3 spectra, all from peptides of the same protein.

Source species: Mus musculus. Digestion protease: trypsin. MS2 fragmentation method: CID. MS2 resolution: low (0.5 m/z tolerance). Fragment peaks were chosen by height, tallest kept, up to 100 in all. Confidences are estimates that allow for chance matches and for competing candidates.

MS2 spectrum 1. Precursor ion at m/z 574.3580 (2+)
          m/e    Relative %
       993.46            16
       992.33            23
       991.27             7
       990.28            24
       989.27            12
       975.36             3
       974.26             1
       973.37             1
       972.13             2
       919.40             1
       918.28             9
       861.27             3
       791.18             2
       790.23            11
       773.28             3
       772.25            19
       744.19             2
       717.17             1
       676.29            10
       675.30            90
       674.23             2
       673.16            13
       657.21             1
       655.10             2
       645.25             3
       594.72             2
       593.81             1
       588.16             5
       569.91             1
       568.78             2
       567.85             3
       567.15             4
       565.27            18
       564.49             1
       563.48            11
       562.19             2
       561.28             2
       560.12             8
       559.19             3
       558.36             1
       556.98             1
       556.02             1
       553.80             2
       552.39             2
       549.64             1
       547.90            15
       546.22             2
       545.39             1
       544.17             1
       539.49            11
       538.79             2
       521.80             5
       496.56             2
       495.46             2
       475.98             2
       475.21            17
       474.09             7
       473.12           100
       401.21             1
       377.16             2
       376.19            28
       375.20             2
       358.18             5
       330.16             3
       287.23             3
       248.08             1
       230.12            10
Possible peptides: {"[+229.1629]-GADSIVK[+229.1629]": "99%"}
Fragment matches: b3+ = 473.12 | y4+ = 675.30 | y1+ = 376.19 | b6+ = 772.25 | precursor-H2O++ = 565.27 | y2+ = 475.21 | b5+ = 673.16 | y5+ = 790.23 | y4+ isotope = 676.29 | b4+ = 560.12 | b3+ isotope = 474.09 | y3+ = 588.16 | a2+ = 330.16 | a5+ = 645.25 | y6+ = 861.27 | b1+ = 287.23 | b5+ isotope = 674.23 | y5+ isotope = 791.18 | y1+ isotope = 377.16 | b4+ isotope = 561.28

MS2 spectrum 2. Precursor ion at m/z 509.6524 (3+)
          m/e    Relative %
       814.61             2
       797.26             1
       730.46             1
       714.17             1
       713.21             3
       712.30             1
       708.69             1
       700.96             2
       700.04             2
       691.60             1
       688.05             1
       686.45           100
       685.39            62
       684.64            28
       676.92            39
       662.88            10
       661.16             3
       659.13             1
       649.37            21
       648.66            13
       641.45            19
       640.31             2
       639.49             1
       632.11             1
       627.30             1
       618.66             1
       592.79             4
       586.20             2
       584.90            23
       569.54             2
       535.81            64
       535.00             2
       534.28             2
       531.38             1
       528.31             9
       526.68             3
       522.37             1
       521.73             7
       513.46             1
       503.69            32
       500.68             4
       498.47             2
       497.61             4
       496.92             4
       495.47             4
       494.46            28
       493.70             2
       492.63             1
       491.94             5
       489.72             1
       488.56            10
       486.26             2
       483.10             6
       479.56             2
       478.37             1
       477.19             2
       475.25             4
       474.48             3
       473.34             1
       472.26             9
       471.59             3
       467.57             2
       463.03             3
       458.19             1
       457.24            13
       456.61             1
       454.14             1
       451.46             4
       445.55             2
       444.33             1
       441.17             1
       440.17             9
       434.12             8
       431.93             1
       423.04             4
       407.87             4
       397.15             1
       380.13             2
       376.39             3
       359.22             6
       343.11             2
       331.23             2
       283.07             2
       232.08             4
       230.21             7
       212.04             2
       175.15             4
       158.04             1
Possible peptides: {"[+229.1629]-ELLQK[+229.1629]PNAR": "99%"}
Fragment matches: b5++ = 535.81 | b8++ = 676.92 | precursor-H2O+++ = 503.69 | b7++ = 641.45 | y4+ = 457.24 | y4-NH3+ = 440.17 | y7++ = 528.31 | b2+ = 472.26 | b1+ = 359.22 | y5++ = 407.87 | y1+ = 175.15 | a1+ = 331.23 | y3-NH3+ = 343.11 | b2+ isotope = 473.34 | y4+ isotope = 458.19 | y4-NH3+ isotope = 441.17

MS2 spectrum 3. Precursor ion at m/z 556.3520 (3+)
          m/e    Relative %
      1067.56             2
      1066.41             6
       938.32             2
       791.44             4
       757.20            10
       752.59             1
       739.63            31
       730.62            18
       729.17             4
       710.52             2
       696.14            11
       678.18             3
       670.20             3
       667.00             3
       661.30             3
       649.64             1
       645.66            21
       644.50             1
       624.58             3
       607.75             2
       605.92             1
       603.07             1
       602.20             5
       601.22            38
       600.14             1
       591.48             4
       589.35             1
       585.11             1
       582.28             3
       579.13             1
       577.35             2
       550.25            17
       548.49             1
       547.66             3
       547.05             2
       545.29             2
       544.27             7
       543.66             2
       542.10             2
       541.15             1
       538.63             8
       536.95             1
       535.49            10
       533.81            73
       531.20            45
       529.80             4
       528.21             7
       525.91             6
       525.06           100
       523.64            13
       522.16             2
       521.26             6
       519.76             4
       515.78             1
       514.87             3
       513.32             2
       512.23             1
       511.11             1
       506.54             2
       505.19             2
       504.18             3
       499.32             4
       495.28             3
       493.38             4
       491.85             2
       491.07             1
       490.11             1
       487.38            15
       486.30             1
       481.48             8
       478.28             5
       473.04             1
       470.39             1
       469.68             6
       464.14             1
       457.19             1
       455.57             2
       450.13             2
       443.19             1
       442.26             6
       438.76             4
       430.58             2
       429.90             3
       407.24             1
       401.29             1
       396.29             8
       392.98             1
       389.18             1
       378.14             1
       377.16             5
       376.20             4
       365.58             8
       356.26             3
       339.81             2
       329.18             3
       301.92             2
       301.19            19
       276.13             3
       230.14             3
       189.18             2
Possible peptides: {"[+229.1629]-VHIVLFQPQK[+229.1629]": "99%"}
Fragment matches: b7-H2O++ = 525.06 | b7++ = 533.81 | y3+ or y8++ = 601.22 | a1+ or y3++ = 301.19 | precursor-H2O+++ = 550.25 | y2-NH3+ = 487.38 | b5++ = 396.29 | y1+ = 376.20 | b5+ = 791.44 | y5++ = 438.76 | b1+ = 329.18 | y6++ = 495.28

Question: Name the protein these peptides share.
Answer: Metabotropic glutamate receptor 3 (Grm3, Q9QYS2).

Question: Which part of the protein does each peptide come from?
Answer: ELLQKPNAR (262-270), GADSIVK (449-455), VHIVLFQPQK (823-832).

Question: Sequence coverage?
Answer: The coverage comes to 26 of 879 residues, or 3%.